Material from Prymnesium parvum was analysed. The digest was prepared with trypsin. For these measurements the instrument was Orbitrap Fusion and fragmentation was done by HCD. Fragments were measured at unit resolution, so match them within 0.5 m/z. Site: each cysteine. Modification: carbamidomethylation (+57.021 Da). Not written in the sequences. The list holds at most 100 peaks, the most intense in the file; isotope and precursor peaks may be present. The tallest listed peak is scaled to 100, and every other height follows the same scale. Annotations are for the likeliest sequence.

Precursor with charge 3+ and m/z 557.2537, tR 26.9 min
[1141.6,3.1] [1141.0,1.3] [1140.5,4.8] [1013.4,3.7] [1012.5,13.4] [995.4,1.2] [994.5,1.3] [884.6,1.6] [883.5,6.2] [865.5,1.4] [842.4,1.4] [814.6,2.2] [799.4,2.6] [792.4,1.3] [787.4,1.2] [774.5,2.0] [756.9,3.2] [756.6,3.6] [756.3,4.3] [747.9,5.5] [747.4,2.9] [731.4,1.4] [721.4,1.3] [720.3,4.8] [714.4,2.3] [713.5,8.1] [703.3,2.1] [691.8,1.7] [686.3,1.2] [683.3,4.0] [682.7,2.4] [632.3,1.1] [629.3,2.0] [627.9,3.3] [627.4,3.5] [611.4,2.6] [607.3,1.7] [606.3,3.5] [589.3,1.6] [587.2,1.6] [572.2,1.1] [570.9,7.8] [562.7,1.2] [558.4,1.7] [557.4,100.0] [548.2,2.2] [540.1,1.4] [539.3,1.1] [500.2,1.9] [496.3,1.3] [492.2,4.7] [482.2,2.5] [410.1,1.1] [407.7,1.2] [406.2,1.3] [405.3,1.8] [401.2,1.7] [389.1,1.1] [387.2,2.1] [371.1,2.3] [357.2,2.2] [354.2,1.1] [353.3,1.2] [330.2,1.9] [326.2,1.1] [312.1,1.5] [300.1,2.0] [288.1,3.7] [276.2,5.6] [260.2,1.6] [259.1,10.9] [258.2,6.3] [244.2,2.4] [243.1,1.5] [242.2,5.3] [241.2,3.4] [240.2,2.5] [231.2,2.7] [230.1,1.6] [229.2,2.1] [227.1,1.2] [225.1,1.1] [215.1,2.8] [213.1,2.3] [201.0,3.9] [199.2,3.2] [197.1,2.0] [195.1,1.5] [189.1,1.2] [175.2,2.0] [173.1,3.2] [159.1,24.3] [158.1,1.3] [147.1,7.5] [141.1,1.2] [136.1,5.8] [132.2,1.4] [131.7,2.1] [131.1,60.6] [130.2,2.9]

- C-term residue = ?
  Lysine (K)

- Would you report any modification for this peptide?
  Modifications to report: none.

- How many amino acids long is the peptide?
  14 residues in total.

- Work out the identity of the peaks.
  [(147.1, "y1 +K"), (276.2, "y2 +E"), (405.3, "y3 +E"), (492.2, "y4 +S"), (606.3, "y5 +N"), (720.3, "y6 +N"), (883.5, "y7 +Y"), (1012.5, "y8 +E"), (1140.5, "y9 +K"), (570.9, "y9++"), (627.4, "y10++ +I"), (691.8, "y11++ +E"), (159.1, "b2 +SA"), (288.1, "b3 +E"), (787.4, "b7"), (258.2, "y2-H2O"), (259.1, "y2-NH3"), (387.2, "y3-H2O"), (703.3, "y6-NH3"), (141.1, "b2-H2O"), (131.1, "a2"), (136.1, "immonium Y"), (607.3, "y5 isotope"), (721.4, "y6 isotope"), (884.6, "y7 isotope"), (1013.4, "y8 isotope")]

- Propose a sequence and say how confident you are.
  SAEEIKEYNNSEEK
ID confidence: 0.99

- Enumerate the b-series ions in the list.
  b2, b3 and b7.

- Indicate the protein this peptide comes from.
  CCT-theta (AB1Y20_011007, A0AB34IKJ1), residues 267 to 280.

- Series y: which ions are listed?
  y1, y2, y3, y4, y5, y6, y7, y8, y9, y10 and y11.